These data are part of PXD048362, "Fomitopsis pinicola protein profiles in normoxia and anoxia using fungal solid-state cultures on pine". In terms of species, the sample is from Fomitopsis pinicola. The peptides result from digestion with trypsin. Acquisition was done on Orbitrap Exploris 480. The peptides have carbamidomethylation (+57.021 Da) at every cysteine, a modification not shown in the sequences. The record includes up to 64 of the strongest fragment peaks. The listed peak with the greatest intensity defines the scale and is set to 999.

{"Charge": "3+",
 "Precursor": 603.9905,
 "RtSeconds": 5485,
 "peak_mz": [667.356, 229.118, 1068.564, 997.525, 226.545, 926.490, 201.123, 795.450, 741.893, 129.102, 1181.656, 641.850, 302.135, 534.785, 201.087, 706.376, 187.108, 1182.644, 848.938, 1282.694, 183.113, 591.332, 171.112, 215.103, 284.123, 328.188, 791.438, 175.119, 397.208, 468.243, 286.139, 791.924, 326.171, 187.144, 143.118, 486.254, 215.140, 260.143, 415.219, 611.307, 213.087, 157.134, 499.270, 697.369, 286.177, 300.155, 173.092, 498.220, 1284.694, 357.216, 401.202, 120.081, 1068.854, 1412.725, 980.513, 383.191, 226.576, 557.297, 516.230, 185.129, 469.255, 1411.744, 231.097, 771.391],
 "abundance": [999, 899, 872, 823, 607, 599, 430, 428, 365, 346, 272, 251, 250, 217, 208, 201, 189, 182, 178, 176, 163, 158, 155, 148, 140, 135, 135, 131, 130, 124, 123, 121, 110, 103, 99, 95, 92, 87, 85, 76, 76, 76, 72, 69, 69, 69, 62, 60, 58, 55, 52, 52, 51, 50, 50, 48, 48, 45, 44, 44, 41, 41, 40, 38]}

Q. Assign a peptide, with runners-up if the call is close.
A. IDVAETLAAMKPTFFR, 0.99

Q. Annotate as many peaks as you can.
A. {"y1": 175.119, "y3": 469.255, "y5": 667.356, "y6": 795.450, "y7": 926.490, "y8": 997.525, "y8 2+": 499.270, "y9": 1068.564, "y9 2+": 534.785, "y10": 1181.656, "y10 2+": 591.332, "y11": 1282.694, "y11 2+": 641.850, "y12": 1411.744, "y12 2+": 706.376, "y13 2+": 741.893, "y14 2+": 791.438, "y15 2+": 848.938, "b2": 229.118, "b3": 328.188, "y8-NH3": 980.513, "y12-H2O 2+": 697.369, "b6-H2O": 611.307, "a2": 201.123, "int VA-CO": 143.118, "int LA-CO": 157.134, "int VA": 171.112, "int AE-CO": 173.092, "int LA": 185.129, "int DV-CO": 187.108, "int TL-CO": 187.144, "int AE": 201.087, "int ET-H2O": 213.087, "int DV": 215.103, "int TL": 215.140, "int ET": 231.097, "int MK": 260.143, "int AET-H2O": 284.123, "int DVA": 286.139, "int TLA": 286.177, "int VAE": 300.155, "int AET": 302.135, "int TLAA": 357.216, "int VAET": 401.202, "int AETL": 415.219, "immonium F": 120.081}